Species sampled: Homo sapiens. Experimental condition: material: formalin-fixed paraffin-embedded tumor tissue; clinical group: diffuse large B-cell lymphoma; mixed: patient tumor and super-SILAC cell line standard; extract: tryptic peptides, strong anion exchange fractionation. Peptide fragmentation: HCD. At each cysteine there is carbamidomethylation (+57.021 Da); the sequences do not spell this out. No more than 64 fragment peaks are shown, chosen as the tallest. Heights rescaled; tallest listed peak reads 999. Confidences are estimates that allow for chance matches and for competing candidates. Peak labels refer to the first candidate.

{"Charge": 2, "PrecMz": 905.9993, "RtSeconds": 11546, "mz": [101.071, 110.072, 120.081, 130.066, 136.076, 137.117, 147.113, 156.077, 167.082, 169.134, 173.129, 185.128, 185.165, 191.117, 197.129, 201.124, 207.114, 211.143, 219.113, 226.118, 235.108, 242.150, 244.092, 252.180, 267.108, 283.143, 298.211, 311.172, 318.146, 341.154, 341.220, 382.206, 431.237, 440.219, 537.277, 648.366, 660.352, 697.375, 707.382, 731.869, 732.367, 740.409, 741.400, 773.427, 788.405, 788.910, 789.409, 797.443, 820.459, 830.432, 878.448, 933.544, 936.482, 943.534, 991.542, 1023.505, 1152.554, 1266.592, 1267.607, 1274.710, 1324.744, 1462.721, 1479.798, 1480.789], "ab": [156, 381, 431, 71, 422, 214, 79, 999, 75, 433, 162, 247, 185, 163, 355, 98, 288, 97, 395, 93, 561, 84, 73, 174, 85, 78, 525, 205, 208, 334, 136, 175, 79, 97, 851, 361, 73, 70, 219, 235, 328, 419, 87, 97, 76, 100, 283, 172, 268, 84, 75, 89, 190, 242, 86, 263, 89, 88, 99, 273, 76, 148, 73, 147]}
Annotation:
101.07	immonium Q
110.07	immonium H
120.08	immonium F
156.08	y1
169.13	internal-PV-CO
185.13	internal-AL
191.12	a2
197.13	internal-PV
211.14	internal-LP
219.11	b2
226.12	internal-PQ
267.11	y2-NH3
341.15	y3
382.21	internal-PVGQ
440.22	y4
537.28	y5
648.37	y12++
707.38	y7
740.41	y14++
741.40	b7
820.46	y8
878.45	b8
933.54	y9
991.54	b9
1274.71	b12
1479.80	y14
Shortlist:
  FALPSPQHILGLPVGQH - probable
Mods: none
Elemental formula: C85H131N23O21
Precursor error: -2.7 ppm
Intensity explained: 52%
Bond coverage: 11 of 16
Taxon: Homo sapiens
Residues whose order the peaks leave open: F1-A2, P4-S5, P6-Q7, G11-L12, G15-Q16